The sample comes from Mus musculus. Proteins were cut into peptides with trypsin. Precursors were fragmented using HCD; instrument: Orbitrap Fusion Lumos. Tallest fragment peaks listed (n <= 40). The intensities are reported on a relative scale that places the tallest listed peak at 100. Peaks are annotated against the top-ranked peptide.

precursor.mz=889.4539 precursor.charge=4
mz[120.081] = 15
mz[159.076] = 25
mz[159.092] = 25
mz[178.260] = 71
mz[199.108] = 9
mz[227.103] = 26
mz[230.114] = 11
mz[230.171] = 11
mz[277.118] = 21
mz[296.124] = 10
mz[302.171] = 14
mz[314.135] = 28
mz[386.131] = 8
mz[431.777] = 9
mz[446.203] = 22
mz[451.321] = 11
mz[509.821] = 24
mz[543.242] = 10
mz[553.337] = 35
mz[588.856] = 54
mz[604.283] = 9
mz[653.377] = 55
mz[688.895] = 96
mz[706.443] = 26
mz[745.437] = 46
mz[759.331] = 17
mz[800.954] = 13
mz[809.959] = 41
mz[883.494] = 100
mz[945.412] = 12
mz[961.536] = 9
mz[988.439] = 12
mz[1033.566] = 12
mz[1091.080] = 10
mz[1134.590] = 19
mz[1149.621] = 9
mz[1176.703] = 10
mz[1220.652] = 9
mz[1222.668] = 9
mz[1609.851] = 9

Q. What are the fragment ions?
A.
451.321,y1+
706.443,y4+
431.777,y5++
509.821,y7++
553.337,y8++
1176.703,y9+
588.856,y9++
653.377,y10++
688.895,y11++
745.437,y12++
809.959,y13++
883.494,y14++
961.536,y16++
1033.566,y18++
1091.080,y19++
1134.590,y20++
159.076,b2+
230.114,b3+
543.242,b6+
988.439,b10+
800.954,y13-H2O++
199.108,int(PE-CO)
227.103,int(PE)
277.118,int(FE)
296.124,int(PES-H2O)
314.135,int(PES)
446.203,int(PGYQ)
120.081,imm. F
159.092,imm. W

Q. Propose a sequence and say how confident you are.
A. SAAPESPGYQWLSDGSGVFEIAEASGVRPGTK[+304.2071] - high, 99%

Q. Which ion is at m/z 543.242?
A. The ion observed at m/z 543.242 is b6+. It represents the first 6 residues (SAAPES), charge 1+.

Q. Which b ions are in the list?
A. b2, b3, b6 and b10.